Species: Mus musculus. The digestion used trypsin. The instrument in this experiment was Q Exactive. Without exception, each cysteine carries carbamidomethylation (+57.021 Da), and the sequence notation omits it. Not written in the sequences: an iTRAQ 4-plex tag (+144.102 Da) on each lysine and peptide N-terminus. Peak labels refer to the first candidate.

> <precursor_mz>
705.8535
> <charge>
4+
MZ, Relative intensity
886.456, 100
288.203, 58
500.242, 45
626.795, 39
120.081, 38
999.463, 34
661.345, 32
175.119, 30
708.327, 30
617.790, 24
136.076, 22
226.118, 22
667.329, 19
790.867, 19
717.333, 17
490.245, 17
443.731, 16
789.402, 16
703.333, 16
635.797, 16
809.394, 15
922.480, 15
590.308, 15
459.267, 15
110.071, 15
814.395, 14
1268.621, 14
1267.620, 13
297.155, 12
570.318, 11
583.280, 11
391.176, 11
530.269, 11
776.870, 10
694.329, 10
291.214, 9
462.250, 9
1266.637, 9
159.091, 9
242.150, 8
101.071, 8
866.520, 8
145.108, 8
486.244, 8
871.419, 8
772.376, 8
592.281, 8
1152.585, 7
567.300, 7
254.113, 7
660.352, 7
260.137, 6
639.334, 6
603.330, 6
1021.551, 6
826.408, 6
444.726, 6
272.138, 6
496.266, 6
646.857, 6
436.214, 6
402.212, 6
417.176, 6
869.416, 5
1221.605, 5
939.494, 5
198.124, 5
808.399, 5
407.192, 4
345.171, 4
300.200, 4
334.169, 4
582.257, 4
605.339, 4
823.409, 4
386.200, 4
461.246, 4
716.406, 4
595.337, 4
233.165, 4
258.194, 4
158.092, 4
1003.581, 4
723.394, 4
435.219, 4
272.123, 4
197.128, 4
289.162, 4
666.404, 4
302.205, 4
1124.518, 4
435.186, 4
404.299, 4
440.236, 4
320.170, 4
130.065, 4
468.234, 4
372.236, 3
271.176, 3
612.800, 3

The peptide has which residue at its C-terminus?
That is arginine (R).

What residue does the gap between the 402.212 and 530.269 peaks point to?
The gap is 128.057, which matches glutamine (Q), residue mass 128.059.

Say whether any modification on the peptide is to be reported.
None.

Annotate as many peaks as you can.
175.12 y1 +R; 289.16 y2 +N; 459.27 y4 +GL; 590.31 y5 +M; 661.35 y6 +A; 789.40 y7 +Q; 886.46 y8 +P; 443.73 y8^2; 402.21 b2 +EQ; 530.27 b3 +Q; 667.33 b4 +H; 334.17 b4^2; 814.40 b5 +F; 871.42 b6 +G; 436.21 b6^2; 500.24 b7^2 +Q; 592.28 b9^2 +PS; 635.80 b10^2 +S; 717.33 b11^2 +Y; 790.87 b12^2 +F; 1266.64 b21^2; 158.09 y1-17; 272.14 y2-17; 772.38 y7-17; 435.22 y8-17^2; 583.28 b9-18^2; 626.80 b10-18^2; 708.33 b11-18^2; 639.33 a4; 198.12 internal-QP-28; 226.12 internal-QP; 242.15 internal-LQ; 254.11 internal-PSS-18; 272.12 internal-PSS; 297.16 internal-PQA; 435.19 internal-PSSY; 582.26 internal-PSSYF; 101.07 imm(Q); 110.07 imm(H); 120.08 imm(F); 136.08 imm(Y); 145.11 cleaved tag

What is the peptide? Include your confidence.
EQQHFGQPSSYFLQLPQAMGLNR (confidence 0.99)

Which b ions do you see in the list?
b2, b3, b4, b5, b6, b7, b9, b10, b11, b12 and b21.

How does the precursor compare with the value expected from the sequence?
Calc. m/z 705.8557, error -3.1 ppm.